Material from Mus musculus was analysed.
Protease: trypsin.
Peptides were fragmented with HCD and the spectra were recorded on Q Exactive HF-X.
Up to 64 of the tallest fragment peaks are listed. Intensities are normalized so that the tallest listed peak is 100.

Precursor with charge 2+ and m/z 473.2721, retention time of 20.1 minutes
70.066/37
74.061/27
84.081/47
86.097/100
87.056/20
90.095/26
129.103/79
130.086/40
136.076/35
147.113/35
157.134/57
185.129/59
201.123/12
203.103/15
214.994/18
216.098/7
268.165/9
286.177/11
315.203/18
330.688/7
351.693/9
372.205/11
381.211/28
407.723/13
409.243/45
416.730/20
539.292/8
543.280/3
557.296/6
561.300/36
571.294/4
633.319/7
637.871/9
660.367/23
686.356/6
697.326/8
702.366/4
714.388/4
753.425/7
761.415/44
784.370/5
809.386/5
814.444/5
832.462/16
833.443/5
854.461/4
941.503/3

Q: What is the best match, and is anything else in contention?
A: LATVEERK [almost certain, 98%]

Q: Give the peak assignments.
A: 74.061 imm T, 84.081 imm K-NH3, 86.097 imm L/I, 129.103 y1-H2O, 130.086 y1-NH3, 147.113 y1, 157.134 a2, 185.129 b2, 201.123 int(TV), 268.165 b3-H2O, 286.177 b3, 330.688 y5++, 372.205 y6-H2O++, 381.211 y6++, 407.723 y7-H2O++, 416.730 y7++, 561.300 y4, 660.367 y5, 761.415 y6, 814.444 y7-H2O

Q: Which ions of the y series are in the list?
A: y1, y4, y5, y6 and y7.

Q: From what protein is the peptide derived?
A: SWI/SNF-related matrix-associated actin-dependent regulator of chromatin subfamily B member 1 (Smarcb1, Q9Z0H3), residues 54 to 61.

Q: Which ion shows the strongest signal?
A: m/z 86.097 represents imm L/I, namely the immonium ion of leucine or isoleucine.